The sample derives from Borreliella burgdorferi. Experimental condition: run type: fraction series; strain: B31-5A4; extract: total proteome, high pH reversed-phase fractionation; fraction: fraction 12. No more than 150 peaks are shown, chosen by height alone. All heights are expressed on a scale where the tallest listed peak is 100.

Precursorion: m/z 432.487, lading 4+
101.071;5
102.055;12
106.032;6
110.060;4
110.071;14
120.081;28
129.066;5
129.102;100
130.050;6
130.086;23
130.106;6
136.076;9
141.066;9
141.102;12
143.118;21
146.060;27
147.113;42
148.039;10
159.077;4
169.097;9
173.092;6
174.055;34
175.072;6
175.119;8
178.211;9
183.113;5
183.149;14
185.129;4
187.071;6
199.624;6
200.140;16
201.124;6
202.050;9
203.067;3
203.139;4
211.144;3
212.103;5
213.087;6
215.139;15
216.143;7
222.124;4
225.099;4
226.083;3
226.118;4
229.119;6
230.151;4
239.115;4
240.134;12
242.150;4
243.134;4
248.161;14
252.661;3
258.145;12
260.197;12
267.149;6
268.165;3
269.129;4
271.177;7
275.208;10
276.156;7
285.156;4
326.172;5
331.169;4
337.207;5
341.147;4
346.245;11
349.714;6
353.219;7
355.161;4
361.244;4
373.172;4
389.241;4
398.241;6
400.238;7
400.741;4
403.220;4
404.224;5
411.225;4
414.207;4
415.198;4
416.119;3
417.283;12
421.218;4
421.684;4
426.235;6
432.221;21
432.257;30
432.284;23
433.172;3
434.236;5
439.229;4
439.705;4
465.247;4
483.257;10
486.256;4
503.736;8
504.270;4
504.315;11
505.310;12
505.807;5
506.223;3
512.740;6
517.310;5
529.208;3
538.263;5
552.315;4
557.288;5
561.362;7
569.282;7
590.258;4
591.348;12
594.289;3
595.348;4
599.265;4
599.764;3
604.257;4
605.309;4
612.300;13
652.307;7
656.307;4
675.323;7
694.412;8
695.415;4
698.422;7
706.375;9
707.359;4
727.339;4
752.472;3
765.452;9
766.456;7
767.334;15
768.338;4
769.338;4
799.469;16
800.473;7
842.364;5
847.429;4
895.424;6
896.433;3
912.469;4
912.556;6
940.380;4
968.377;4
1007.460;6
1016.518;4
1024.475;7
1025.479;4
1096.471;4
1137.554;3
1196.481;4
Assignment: unknown
Measured neutral mass: 1725.919 Da